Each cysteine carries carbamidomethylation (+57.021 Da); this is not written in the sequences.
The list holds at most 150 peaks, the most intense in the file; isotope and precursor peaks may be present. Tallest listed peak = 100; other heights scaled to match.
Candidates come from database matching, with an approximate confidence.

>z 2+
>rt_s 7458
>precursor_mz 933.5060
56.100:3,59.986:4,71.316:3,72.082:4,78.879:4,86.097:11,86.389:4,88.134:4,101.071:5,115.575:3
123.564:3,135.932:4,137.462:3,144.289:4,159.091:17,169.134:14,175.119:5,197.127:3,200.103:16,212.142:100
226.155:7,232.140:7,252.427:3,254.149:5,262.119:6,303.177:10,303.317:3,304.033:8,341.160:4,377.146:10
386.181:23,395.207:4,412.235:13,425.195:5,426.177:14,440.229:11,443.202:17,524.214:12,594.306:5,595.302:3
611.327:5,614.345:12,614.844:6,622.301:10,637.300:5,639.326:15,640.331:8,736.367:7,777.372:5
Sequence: QAWGPVPPAVAIFATNAR, 90%
Theoretical neutral mass: 1864.9948 Da; Explained intensity: 42%; Bonds covered: 5 of 17; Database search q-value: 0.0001; Source protein: Amidohydrolase (CNAG_02151, J9VSS1); Protein's organism: Cryptococcus neoformans; Precursor neutral mass: 1864.997 Da; Order not fixed by the main ion series: Q1-A2, P5-V6, P7-A17
Annotation: 386.181: b3+, 159.091: Imm-W, 443.202: b4+, 200.103: b2+, 639.326: b6+, 426.177: b4-NH3+, 614.345: y12++, 440.229: int WGPV, 86.097: Imm-L/I, 622.301: b6-NH3+, 640.331: b6+ iso1, 614.844: y12++ iso1, 101.071: a1+, 425.195: b4-H2O+, 611.327: a6+, 175.119: y1+, 254.149: int GPV, 72.082: Imm-V, 341.160: int WGP
Likely co-fragmented peptide: NFDFIVLGGGAGGCTVAGR, charge 2, m/z 934.46; its peaks: 232.140: y2+, 262.119: b2+, 303.177: y3+, 377.146: b3+, 524.214: b4+, 637.300: b5+, 736.367: b6+

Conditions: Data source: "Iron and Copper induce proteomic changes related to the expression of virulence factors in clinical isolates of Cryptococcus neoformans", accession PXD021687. Sample species: Cryptococcus neoformans VNI. Conditions of this sample: strain: clinical isolate 2807 (VNI); material: cytoplasmic protein extract of yeast cells; medium: minimal medium. Protein digestion was performed with trypsin. Spectra from Q Exactive HF.